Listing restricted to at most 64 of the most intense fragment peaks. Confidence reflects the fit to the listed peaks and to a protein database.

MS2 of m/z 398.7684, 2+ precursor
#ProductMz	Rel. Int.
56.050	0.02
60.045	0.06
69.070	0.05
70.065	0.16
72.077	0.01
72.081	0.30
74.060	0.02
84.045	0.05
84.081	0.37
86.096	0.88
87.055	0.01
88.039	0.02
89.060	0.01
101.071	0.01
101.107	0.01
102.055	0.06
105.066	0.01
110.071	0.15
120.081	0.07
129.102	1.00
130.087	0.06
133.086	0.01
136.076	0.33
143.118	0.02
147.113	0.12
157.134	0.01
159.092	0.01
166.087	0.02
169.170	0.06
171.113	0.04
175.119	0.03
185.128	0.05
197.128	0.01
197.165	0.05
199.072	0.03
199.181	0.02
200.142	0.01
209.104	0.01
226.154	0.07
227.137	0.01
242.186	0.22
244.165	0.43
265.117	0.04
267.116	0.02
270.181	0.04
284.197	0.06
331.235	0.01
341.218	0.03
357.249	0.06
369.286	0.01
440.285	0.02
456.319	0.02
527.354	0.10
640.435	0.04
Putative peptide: [+57.0215]-VLAVLPK 90%
Calculated monoisotopic mass: 795.5218 Da
Mass error: +0.5 ppm
Matched intensity: 77%
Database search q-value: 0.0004
From protein: Large ribosomal subunit protein uL24 (rplX, P56049)
Protein positions: 25-31
Order taken from the database: none
Fragment annotation:
mz,ion
70.07,Imm-P
72.08,Imm-V
84.08,Imm-K-17
86.10,Imm-L/I
101.11,Imm-K
129.10,a1
130.09,y1-17
143.12,int(AV-28)
147.11,y1
157.13,int(LA-28)
171.11,int(AV)
185.13,int(LA)
226.15,y2-18
227.14,y2-17
242.19,a2
244.17,y2
270.18,b2
284.20,int(LAV)
341.22,b3
357.25,y3
440.29,b4
456.32,y4
527.35,y5
640.44,y6

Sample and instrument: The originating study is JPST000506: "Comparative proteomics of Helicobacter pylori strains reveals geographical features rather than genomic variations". Sample conditions: organism: Helicobacter pylori. Digestion was done with trypsin.